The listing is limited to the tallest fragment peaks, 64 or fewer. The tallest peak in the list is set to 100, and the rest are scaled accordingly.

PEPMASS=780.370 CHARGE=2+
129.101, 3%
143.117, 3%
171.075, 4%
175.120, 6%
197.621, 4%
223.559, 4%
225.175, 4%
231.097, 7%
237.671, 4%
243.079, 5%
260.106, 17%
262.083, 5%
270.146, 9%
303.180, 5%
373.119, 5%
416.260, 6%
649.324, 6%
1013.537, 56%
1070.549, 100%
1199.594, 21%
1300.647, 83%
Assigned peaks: 175.12 y1, 303.18 y2, 416.26 y3, 1013.54 y8, 1070.55 y9, 1199.59 y10, 1300.65 y11, 260.11 b2, 231.10 internal-TE
Shortlist:
1. VC[Carbamidomethyl]TEGPEEELLQR [0.99]
Mods: carbamidomethylation on C2
Share of listed intensity explained: 85%
Backbone bonds with an ion: 7 of 12
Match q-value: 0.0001
Protein match: Probable malonyl-CoA-acyl carrier protein transacylase, mitochondrial (LOC113500975, A0A7E5WAP3)
Position in protein: 126-138
Observed mass: 1558.725 Da

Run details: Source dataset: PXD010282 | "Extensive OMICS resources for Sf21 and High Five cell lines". Species in the dataset: Spodoptera frugiperda and Trichoplusia ni. Recorded for this sample: strain: High Five; material: cells; extract: tryptic peptides, high pH reversed-phase prefractionated; method: MaxQuant Andromeda peak list, HCD FTMS. Digested with trypsin. Multiply charged fragments may be listed at their singly charged m/z, since the data were charge-deconvoluted.